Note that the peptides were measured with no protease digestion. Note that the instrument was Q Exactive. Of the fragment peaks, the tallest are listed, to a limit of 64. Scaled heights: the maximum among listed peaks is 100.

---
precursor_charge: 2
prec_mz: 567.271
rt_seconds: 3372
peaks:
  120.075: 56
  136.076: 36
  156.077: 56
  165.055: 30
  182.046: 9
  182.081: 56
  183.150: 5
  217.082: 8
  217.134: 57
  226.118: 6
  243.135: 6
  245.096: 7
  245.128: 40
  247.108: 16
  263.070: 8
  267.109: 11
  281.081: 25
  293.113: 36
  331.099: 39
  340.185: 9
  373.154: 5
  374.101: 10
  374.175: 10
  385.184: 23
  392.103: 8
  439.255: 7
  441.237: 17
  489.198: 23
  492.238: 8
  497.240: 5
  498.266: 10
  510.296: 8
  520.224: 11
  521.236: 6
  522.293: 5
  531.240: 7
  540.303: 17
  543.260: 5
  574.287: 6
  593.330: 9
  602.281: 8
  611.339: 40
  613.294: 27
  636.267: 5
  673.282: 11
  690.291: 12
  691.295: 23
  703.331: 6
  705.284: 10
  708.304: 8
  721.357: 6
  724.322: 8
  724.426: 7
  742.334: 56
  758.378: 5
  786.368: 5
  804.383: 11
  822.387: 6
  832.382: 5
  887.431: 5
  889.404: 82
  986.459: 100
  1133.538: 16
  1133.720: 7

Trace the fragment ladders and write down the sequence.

For the precursor at m/z 567.271 in charge state 2+, the neutral mass is 1132.527 Da.

In the y series, reading runs from the C-terminus and begins at water plus a proton (19.018):
y1 156.077: +137.059 = H
y3 385.184: +229.107 = a gap, perhaps Q + T
y4 498.266: +113.082 = L/I
y5 613.294: +115.028 = D
y6 742.334: +129.040 = E
y7 889.404: +147.070 = F
y8 986.459: +97.055 = P
MH+ - last y ion: 147.08 = F

b-ion series, N-terminus onward, starting at 1.007 (a proton):
b2 245.128: +244.121 = a gap, perhaps F + P, or L/I + M
b4 521.236: +276.108 = a gap, perhaps E + F
b5 636.267: +115.031 = D

Combined: FPFEDL<229.107>H. These steps give only the mass of each gap. Leu and Ile weigh the same, so both are written L.

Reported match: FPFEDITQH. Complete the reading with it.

TQ weighs 229.106, for the gap of 229.107.
Total: 1132.519 Da calculated, 1132.527 Da from the precursor.

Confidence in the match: 0.99
Annotation: [(156.077, "y1"), (217.134, "a2"), (245.128, "b2"), (267.109, "y2-NH3"), (385.184, "y3"), (489.198, "int PFED"), (498.266, "y4"), (521.236, "b4"), (602.281, "int PFEDI"), (613.294, "y5"), (636.267, "b5"), (703.331, "int PFEDIT"), (724.322, "y6-H2O"), (742.334, "y6"), (832.382, "b7-H2O"), (889.404, "y7"), (986.459, "y8")]